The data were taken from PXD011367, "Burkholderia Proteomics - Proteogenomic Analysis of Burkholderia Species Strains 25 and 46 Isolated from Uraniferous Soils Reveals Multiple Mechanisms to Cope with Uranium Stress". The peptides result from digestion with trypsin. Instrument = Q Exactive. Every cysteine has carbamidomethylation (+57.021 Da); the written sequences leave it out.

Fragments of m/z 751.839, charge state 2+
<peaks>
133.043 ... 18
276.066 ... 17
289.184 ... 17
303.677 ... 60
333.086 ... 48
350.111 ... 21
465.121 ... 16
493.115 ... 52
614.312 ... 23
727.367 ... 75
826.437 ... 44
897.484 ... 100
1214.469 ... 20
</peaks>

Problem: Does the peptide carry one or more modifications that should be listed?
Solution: None.

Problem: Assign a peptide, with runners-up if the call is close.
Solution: CDGCIAVHTAEAAK [0.99]

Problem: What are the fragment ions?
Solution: y3 = 289.184, y7 = 727.367, y8 = 826.437, y9 = 897.484, y12++ = 614.312, b2 = 276.066, b3 = 333.086, b4 = 493.115, b11 = 1214.469, a1 = 133.043, a4 = 465.121